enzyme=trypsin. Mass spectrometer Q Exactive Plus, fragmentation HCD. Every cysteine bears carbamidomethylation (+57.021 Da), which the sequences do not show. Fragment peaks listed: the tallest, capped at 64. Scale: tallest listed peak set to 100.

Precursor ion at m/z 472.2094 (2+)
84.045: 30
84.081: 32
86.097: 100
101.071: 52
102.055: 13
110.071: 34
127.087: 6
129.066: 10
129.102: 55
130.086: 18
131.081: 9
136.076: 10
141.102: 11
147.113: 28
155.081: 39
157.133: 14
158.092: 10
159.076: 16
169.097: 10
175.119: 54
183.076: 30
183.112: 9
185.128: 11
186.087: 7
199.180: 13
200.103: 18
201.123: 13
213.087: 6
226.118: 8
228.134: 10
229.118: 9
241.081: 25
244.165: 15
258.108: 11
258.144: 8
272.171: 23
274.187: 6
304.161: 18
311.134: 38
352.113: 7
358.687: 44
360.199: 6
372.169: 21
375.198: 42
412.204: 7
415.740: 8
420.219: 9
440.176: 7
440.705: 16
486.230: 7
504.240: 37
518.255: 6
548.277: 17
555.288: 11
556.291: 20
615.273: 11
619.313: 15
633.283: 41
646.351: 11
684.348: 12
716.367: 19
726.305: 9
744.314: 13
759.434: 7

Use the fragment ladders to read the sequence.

The precursor's neutral mass is 942.404 Da, given m/z 472.2094 and charge 2+.

With water plus a proton (19.018) as the starting point, the y ladder from the C-terminus reads:
y1 175.119: +156.101 = R
y2 304.161: +129.042 = E
y3 375.198: +71.037 = A
y4 504.240: +129.042 = E
y5 633.283: +129.043 = E
Taking the last y ion from MH+ leaves 310.13 = maybe F + Y; order not shown

In the b series, reading runs from the N-terminus and begins at a proton (1.007):
b ion 183.076: +182.069 = a gap that this step does not resolve
b ion 311.134: +128.058 = Q
b ion 440.176: +129.042 = E

Partial sequence: [182.069 Da]QEEAER.

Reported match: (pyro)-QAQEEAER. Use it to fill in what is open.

(pyro)-QA weighs 182.069, for the gap of 182.069.
Whole peptide: calculated 942.404 Da, measured 942.404.

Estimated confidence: secure
Interpreted peaks: {"a1+": 84.045, "Imm-Q": 101.071, "Imm-E": 102.055, "a2+": 155.081, "y1-NH3+": 158.092, "y1+": 175.119, "b2+": 183.076, "y2+": 304.161, "b3+": 311.134, "y6-H2O++": 372.169, "y3+": 375.198, "b4+": 440.176, "y4-H2O+": 486.230, "y4+": 504.240, "y5-H2O+": 615.273, "y5+": 633.283, "y6-NH3+": 744.314}
Apparently also in the isolation window: LDPAQSASR/2 at m/z 472.74, with b2+ 229.118, y4+ 420.219, y5+ 548.277, y6+ 619.313, y7+ 716.367